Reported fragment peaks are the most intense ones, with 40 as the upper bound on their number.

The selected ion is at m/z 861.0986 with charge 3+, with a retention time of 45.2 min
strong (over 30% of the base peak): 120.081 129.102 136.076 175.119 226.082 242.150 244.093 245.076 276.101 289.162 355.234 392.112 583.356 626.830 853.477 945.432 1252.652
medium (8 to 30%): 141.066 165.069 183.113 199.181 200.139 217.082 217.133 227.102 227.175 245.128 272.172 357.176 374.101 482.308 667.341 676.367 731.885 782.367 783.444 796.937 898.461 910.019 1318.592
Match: DEM[+15.9949]QNEILIQVPEKDAETPLPR, 99%
Calculated monoisotopic mass: 2580.2741 Da
Cleavages seen: 12 of 21
Protein match: V-type proton ATPase 116 kDa subunit a 4 (Atp6v0a4, Q920R6)
Protein positions: 70-91
Peptide ends: one end was not made by the enzyme
Order not shown by the fragments: D1-E2, Q4-E6, I9-Q10, P12-K14, D15-E17, P19-L20
Assignments: [(175.119, "y1"), (272.172, "y2"), (482.308, "y4"), (583.356, "y5"), (898.461, "y8"), (1252.652, "y11"), (626.830, "y11^2+"), (676.367, "y12^2+"), (796.937, "y14^2+"), (853.477, "y15^2+"), (910.019, "y16^2+"), (245.076, "b2"), (392.112, "b3"), (731.885, "y13-NH3^2+"), (374.101, "b3-H2O"), (217.082, "a2"), (199.181, "internal IL-CO"), (226.082, "internal NE-H2O"), (227.102, "internal PE"), (227.175, "internal IL"), (242.150, "internal IQ"), (244.093, "internal NE"), (276.101, "internal M[+15.9949]Q"), (355.234, "internal LIQ"), (357.176, "internal NEI")]

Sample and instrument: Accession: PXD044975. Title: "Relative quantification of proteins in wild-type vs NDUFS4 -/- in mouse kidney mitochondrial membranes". The specimen is from Mus musculus. The sample: material: kidney mitochondrial membranes; genotype: Ndufs4 knockout (-/-); health: Leigh syndrome model; time: age 4-5 weeks. Cleaved with trypsin. Peptides were fragmented with HCD and the spectra were recorded on Q Exactive HF.